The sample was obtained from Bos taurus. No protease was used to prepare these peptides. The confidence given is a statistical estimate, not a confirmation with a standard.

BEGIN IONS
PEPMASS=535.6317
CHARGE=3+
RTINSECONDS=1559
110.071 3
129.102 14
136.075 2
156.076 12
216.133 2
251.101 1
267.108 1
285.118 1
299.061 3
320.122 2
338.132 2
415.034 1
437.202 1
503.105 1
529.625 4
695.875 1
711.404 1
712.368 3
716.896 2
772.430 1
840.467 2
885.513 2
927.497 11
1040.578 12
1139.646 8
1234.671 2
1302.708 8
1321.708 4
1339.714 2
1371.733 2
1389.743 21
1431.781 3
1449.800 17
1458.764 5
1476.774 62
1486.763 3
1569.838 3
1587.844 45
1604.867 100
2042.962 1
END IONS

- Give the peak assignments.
  y1 +H	156.076
y2 +E	285.118
y6	712.368
y7 +K	840.467
y8 +S	927.497
y9 +L	1040.578
y10 +V	1139.646
y11 +Y	1302.708
y12 +S	1389.743
y13 +S	1476.774
b2 +KS	216.133
b13	1449.800
y2-H2O	267.108
y12-H2O	1371.733
y13-H2O	1458.764
b13-H2O	1431.781
b13-NH3^2	716.896
precursor-H2O^3	529.625
precursor	1604.867
internal SY	251.101
internal SSY-H2O	320.122
internal SSY	338.132
internal SSYV	437.202
Imm-H	110.071
Imm-Y	136.075

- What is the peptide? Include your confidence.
  * KSSYVLSKSRALEH (high)

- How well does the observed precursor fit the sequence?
  The theoretical value, m/z 535.6300, yields a relative error of +3.2 ppm.

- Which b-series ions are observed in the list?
  b2 and b13.

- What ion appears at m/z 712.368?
  The ion at m/z 712.368 is y6, corresponding to the last 6 residues (SRALEH), charge 1+.